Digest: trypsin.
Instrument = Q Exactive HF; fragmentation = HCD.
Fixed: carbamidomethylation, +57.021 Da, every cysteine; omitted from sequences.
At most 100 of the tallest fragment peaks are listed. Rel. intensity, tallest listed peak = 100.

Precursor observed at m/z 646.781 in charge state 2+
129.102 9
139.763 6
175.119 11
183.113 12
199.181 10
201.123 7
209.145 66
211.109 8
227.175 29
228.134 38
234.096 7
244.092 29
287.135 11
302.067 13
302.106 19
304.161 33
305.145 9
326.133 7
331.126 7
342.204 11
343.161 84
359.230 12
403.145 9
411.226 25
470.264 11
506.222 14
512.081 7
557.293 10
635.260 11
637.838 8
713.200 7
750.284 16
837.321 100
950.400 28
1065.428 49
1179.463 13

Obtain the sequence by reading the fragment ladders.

For precursor m/z 646.781 and charge 2+: neutral mass 1291.547 Da.

Take water plus a proton (19.018) as the start and read the y series from the C-terminus:
y1 175.119: +156.101 = R
y2 304.161: +129.042 = E
y4 506.222: +202.061 = possibly A + M, or D + S
y5 635.260: +129.038 = E
y6 750.284: +115.024 = D
y7 837.321: +87.037 = S
y8 950.400: +113.079 = L/I
y9 1065.428: +115.028 = D
y10 1179.463: +114.035 = N
Beyond the last y ion, up to the whole peptide (MH+): 113.09 = L/I

With a proton (1.007) as the starting point, the b ladder from the N-terminus reads:
b2 228.134: +227.127 = possibly A + R, or L/I + N, or Q + V
b3 343.161: +115.027 = D

The steps fix LNDLSDE{202.061}ER, where a mass stands for residues that they leave open. L = Leu or Ile.

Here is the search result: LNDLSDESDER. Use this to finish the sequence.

202.061: SD, 202.059 by calculation
Total: 1291.553 Da calculated, 1291.547 Da from the precursor.

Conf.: 0.99
Fragment annotation:
* 175.119 = y1
* 304.161 = y2
* 506.222 = y4
* 635.260 = y5
* 750.284 = y6
* 837.321 = y7
* 950.400 = y8
* 1065.428 = y9
* 1179.463 = y10
* 228.134 = b2
* 343.161 = b3
* 287.135 = y2-NH3
* 211.109 = b2-NH3
* 326.133 = b3-NH3
* 183.113 = internal LS-H2O
* 201.123 = internal LS